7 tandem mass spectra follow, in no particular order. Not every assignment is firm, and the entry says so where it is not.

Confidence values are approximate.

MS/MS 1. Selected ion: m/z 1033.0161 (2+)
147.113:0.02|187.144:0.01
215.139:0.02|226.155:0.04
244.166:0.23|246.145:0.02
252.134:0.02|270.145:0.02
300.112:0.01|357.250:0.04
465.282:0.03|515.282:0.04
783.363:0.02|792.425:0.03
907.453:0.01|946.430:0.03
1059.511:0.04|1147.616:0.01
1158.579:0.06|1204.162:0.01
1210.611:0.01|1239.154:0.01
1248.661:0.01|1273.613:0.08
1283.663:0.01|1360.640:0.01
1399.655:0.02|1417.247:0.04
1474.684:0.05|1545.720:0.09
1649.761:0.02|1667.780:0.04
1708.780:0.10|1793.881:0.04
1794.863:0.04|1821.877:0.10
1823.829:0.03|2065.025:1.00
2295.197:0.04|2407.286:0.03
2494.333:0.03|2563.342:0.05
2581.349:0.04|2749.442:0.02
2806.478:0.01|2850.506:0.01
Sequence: C(+39.99)RLPC(+57.02)IYLVDSGGAYLPK
Probability correct: 75%
Peaks accounted for: y1 at 147.113, y2 at 244.166, y3 at 357.250, y8 at 792.425, y9 at 907.453, b2 at 300.112, b6 at 783.363, b7 at 946.430, b8 at 1059.511, b9 at 1158.579, b10 at 1273.613, b11 at 1360.640, b13 at 1474.684, b14 at 1545.720, b15 at 1708.780, b16 at 1821.877, y2-H2O at 226.155, b12-H2O at 1399.655, a16 at 1793.881, precursor at 2065.025

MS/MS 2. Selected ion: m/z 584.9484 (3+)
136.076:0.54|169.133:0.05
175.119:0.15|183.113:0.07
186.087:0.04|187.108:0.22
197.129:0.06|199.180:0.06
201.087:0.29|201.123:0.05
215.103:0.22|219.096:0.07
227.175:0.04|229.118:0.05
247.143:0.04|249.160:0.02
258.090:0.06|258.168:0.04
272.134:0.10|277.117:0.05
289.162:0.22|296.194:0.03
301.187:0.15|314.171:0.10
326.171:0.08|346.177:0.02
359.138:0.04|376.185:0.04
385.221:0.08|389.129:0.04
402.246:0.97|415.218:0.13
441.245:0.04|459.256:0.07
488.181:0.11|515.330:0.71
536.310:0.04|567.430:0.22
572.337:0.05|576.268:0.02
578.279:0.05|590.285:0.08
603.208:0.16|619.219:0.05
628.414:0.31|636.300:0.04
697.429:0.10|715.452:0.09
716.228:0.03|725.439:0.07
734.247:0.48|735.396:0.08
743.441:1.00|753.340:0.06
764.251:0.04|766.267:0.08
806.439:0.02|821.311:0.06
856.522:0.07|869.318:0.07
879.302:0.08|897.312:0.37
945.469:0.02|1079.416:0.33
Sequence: MPC(+57.02)TEDYLS(+27.99)LILNR
Probability correct: 90%
Matched intensity: 65%
Peaks accounted for: y1 at 175.119, y2 at 289.162, y3 at 402.246, y4 at 515.330, y4++ at 258.168, y5 at 628.414, y6 at 743.441, y7 at 856.522, b3 at 389.129, b5 at 619.219, b6 at 734.247, b7 at 897.312, y2-NH3 at 272.134, y3-NH3 at 385.221, b7-H2O at 879.302, a7 at 869.318, internal LI-CO at 199.180, internal LS(+27.99)-CO at 201.123, internal LI at 227.175, internal LS(+27.99) at 229.118, internal PC(+57.02) at 258.090, internal PC(+57.02)T at 359.138, internal PC(+57.02)TE at 488.181, internal PC(+57.02)TED at 603.208, internal PC(+57.02)TEDY at 766.267, immonium Y at 136.076

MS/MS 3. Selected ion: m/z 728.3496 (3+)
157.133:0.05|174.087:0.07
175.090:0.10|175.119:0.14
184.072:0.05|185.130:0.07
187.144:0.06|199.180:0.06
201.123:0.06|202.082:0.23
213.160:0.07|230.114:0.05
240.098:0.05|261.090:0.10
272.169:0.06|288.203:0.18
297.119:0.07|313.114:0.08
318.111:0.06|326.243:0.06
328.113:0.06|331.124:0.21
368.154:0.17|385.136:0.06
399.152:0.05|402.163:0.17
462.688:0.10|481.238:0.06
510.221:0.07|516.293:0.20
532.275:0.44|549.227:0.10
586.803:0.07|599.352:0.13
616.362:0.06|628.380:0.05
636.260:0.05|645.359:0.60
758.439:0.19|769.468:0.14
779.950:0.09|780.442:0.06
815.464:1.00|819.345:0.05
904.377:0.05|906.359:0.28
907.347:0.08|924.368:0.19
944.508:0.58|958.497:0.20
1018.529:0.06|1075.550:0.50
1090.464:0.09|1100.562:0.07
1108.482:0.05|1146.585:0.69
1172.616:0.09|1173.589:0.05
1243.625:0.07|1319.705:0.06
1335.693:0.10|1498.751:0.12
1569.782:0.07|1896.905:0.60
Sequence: NSEAFSSNSIAMEGILS(+27.99)ELR
Probability correct: 90%
Matched intensity: 65%
Peaks accounted for: y1 at 175.119, y2 at 288.203, y4 at 532.275, y5 at 645.359, y6 at 758.439, y7 at 815.464, y8 at 944.508, y9 at 1075.550, y10 at 1146.585, b2 at 202.082, b3 at 331.124, b4 at 402.163, b5 at 549.227, b6 at 636.260, b9 at 924.368, b11 at 1108.482, b2-H2O at 184.072, b3-H2O at 313.114, b4-NH3 at 385.136, b9-H2O at 906.359, b9-NH3 at 907.347, b11-H2O at 1090.464, a2 at 174.087, internal IA-CO at 157.133, internal IA at 185.130, internal SI at 201.123, internal ME at 261.090, internal MEG at 318.111

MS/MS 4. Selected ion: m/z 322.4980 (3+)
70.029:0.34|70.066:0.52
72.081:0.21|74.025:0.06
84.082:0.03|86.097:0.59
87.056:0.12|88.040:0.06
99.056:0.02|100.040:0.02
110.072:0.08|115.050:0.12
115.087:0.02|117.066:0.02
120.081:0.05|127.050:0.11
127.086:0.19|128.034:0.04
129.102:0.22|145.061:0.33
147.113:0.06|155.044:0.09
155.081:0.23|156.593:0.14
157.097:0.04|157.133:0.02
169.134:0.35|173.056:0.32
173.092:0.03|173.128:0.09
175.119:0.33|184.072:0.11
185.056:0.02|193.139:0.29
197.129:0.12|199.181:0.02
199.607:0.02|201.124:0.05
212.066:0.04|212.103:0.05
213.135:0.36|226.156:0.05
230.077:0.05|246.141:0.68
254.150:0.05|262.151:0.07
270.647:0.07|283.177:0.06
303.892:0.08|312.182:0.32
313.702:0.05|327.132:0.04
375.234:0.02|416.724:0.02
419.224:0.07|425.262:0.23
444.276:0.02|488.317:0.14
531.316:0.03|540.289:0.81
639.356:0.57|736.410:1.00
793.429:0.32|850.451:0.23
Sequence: N(+0.98)GGPVDIHR
Probability correct: 95%
Matched intensity: 76%
Peaks accounted for: y1 at 175.119, y2++ at 156.593, y3 at 425.262, y3++ at 213.135, y4 at 540.289, y4++ at 270.647, y5 at 639.356, y6 at 736.410, y6+++ at 246.141, y7 at 793.429, y8 at 850.451, b2 at 173.056, b3 at 230.077, b4 at 327.132, y8-H2O++ at 416.724, b2-H2O at 155.044, b3-H2O at 212.066, a1 at 88.040, a2 at 145.061, internal GG-CO at 87.056, internal GG at 115.050, internal GP-CO at 127.086, internal GP at 155.081, internal PV-CO at 169.134, internal PV at 197.129, internal GGP at 212.103, internal GPV at 254.150, immonium P at 70.066, immonium V at 72.081, immonium L/I at 86.097, immonium H at 110.072

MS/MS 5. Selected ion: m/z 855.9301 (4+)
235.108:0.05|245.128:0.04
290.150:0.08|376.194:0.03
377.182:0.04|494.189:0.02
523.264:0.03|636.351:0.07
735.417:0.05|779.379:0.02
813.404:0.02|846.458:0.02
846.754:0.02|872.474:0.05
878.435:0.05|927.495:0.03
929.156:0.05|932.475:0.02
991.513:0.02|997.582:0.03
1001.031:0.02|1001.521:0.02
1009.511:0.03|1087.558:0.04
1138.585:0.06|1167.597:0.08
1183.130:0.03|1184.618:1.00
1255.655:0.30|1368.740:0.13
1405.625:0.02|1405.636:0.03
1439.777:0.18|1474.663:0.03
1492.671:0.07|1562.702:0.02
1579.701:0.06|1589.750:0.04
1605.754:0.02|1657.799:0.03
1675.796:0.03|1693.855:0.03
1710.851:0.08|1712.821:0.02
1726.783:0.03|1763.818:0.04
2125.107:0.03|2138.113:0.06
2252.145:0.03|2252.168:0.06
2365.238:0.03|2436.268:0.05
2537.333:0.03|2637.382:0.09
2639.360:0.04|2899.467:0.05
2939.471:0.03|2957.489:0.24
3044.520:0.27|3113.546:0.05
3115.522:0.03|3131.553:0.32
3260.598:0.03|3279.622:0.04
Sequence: AAFSSGDFTTAINHFTEAIALAPTNHVLFSNR
Probability correct: 99%
Matched intensity: 76%
Termini: one end was not made by the enzyme
Peaks accounted for: y3 at 376.194, y4 at 523.264, y5 at 636.351, y6 at 735.417, y7 at 872.474, y9 at 1087.558, y10 at 1184.618, y11 at 1255.655, y12 at 1368.740, y13 at 1439.777, y17++ at 927.495, y18++ at 1001.031, y19 at 2138.113, y20 at 2252.168, y21 at 2365.238, y21++ at 1183.130, y22 at 2436.268, y23 at 2537.333, y25+++ at 929.156, y27 at 2957.489, y28 at 3044.520, y29 at 3131.553, b3 at 290.150, b4 at 377.182, y10-NH3 at 1167.597, y27-H2O at 2939.471, y29-H2O at 3113.546, y30-H2O at 3260.598, b30-NH3 at 3115.522, precursor++ at 1710.851, internal FS at 235.108

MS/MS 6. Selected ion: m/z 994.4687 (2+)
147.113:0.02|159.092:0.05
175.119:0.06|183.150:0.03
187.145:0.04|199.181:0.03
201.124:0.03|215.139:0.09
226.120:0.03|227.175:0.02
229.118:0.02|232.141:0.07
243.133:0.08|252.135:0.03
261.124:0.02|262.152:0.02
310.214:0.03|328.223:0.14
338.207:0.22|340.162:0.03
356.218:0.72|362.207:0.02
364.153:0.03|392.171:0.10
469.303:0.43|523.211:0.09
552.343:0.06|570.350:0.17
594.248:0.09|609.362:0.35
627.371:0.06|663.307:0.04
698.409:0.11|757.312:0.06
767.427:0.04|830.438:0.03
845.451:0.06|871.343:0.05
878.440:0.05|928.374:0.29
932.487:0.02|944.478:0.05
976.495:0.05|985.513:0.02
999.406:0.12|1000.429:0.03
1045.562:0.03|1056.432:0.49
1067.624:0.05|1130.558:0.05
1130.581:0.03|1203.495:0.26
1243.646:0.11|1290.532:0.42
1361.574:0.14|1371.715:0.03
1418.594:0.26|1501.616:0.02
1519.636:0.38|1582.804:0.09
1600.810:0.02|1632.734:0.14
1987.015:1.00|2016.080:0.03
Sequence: (+27.99)-ITIITGASFGAGNYAMC(+57.02)GR
Probability correct: 85%
Matched intensity: 71%
Peaks accounted for: y1 at 175.119, y2 at 232.141, y3 at 392.171, y4 at 523.211, y5 at 594.248, y6 at 757.312, y8 at 928.374, y9 at 999.406, y10 at 1056.432, y11 at 1203.495, y12 at 1290.532, y13 at 1361.574, y14 at 1418.594, y15 at 1519.636, y16 at 1632.734, b2 at 243.133, b3 at 356.218, b4 at 469.303, b5 at 570.350, b6 at 627.371, b7 at 698.409, y15-H2O at 1501.616, b3-H2O at 338.207, b5-H2O at 552.343, b6-H2O at 609.362, b8-H2O at 767.427, a2 at 215.139, a3 at 328.223, internal II-CO at 199.181, internal II at 227.175

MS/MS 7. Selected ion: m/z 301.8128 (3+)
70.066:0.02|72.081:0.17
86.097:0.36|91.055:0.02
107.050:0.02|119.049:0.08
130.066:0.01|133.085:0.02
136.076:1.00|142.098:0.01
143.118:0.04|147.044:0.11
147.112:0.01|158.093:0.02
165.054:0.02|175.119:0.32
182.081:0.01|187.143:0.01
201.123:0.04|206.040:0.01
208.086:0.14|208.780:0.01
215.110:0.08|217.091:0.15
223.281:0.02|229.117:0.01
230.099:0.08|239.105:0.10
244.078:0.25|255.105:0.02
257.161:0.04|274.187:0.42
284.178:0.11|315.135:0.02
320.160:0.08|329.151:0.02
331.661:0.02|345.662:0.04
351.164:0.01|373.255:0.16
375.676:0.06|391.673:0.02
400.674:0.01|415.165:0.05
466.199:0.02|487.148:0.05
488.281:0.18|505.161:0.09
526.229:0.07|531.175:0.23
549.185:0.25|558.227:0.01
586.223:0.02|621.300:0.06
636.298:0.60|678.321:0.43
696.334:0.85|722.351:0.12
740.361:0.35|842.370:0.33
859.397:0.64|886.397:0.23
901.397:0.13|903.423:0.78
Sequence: YTIDVVR with a calcium ion in place of two protons (+37.947 Da); the site is not settled
Probability correct: 90%
Peaks accounted for: y1 at 175.119, y2 at 274.187, y3 at 373.255, y4 at 526.229, y5++ at 320.160, y6 at 740.361, b4 at 531.175, y1-NH3 at 158.093, y2-NH3 at 257.161, y4-NH3++ at 255.105, y5-H2O at 621.300, y6-H2O at 722.351, precursor at 903.423, immonium V at 72.081, immonium L/I at 86.097, immonium Y at 136.076

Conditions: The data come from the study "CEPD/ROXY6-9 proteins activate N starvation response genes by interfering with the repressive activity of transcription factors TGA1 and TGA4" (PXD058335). The sample was obtained from Arabidopsis thaliana. The proteins had been digested by trypsin. Mass spectrometer: Q Exactive HF. Multiply charged fragments may be listed at their singly charged m/z, since the data were charge-deconvoluted.